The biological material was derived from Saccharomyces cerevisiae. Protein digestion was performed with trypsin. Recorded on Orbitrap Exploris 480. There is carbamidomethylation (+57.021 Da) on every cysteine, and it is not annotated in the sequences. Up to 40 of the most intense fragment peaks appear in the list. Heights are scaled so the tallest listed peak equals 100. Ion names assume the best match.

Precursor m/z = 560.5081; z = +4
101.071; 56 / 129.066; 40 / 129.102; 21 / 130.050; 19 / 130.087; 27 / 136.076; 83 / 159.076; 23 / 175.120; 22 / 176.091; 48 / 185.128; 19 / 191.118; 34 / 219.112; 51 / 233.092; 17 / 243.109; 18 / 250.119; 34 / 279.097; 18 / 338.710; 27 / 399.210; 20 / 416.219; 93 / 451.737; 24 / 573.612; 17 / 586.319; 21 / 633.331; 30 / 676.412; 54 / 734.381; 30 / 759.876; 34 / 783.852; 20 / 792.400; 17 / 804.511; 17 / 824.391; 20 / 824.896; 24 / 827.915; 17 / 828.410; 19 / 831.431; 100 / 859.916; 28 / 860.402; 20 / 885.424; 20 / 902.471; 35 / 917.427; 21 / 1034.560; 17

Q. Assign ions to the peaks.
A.
175.120  y1
676.412  y5
338.710  y5²⁺
804.511  y6
1034.560  y8
586.319  y9²⁺
759.876  y12²⁺
824.391  y13²⁺
859.916  y14²⁺
573.612  y14³⁺
917.427  y15²⁺
129.066  b2
243.109  b3
792.400  y13-CH4SO²⁺
827.915  y14-CH4SO²⁺
885.424  y15-CH4SO²⁺
101.071  a2
136.076  Imm-Y
824.896  y13²⁺+i
828.410  y14-CH4SO²⁺+i

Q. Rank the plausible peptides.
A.
1. GANYDAEEM[Oxidation]AHDDKPLYKR [firm]